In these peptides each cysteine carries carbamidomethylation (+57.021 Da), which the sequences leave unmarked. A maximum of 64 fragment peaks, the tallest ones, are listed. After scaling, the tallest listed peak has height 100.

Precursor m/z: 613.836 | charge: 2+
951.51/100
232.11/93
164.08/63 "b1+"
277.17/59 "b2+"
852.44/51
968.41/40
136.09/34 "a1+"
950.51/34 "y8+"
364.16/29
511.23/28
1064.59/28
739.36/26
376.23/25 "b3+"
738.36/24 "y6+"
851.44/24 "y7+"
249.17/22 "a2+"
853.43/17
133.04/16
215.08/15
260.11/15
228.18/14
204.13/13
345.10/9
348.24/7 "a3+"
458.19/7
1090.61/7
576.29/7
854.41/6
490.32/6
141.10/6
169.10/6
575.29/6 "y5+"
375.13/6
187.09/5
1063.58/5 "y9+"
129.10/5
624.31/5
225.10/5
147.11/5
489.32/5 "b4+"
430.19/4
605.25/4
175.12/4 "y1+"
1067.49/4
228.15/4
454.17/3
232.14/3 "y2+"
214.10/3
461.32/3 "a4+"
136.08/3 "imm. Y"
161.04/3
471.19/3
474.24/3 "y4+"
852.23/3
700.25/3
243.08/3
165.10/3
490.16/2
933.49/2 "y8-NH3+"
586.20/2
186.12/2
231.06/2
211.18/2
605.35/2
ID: (+26)-HLVIYTNQGR
Match confidence: 85%
Next best: other [15%]
Modifications: an acetaldehyde adduct on the N-terminus
Matched intensity: 35%
Bonds covered: 8 of 9
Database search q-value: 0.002
Protein: Jacalin-type lectin domain-containing protein (A0A3Q2GVZ5)
Residues: 97-106
Measured neutral mass: 1225.657 Da

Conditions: The biological source of the sample is Equus caballus. The sample: material: spermatozoa (semen pellet). Peptides were generated by digestion with trypsin. Instrument and fragmentation method: Q Exactive HF, HCD.